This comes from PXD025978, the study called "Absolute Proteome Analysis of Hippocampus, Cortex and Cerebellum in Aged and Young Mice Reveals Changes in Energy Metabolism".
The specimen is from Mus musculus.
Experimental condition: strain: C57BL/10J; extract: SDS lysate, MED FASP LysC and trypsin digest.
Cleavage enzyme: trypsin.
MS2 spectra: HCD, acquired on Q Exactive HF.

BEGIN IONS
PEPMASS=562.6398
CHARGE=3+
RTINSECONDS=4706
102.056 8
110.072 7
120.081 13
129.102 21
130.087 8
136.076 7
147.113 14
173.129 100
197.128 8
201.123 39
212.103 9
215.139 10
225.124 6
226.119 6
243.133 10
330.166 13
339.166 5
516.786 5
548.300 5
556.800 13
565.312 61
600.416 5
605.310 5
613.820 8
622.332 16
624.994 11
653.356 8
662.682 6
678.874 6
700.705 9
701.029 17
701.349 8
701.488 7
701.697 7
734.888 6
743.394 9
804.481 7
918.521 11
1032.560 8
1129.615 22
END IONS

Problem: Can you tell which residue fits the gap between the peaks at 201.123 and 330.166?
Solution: It works out to 129.043, which fits glutamate (E) (residue mass 129.043).

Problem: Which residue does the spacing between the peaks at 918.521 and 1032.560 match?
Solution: gap=114.039; residue=asparagine (N); residue mass=114.043

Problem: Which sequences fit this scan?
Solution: SLELNPNNCTALLRK
How sure: very strong

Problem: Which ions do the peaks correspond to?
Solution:
* 102.056 = imm(E)
* 129.102 = y1-18
* 130.087 = y1-17
* 147.113 = y1
* 173.129 = a2
* 201.123 = b2
* 212.103 = int. NP
* 215.139 = int. LE-28
* 225.124 = int. LE-18
* 243.133 = int. LE
* 330.166 = b3
* 516.786 = y9(2+)
* 556.800 = y10-17(2+)
* 565.312 = y10(2+)
* 600.416 = y5
* 613.820 = y11-17(2+)
* 622.332 = y11(2+)
* 678.874 = y12(2+)
* 734.888 = y13-17(2+)
* 743.394 = y13(2+)
* 804.481 = y7
* 918.521 = y8
* 1032.560 = y9
* 1129.615 = y10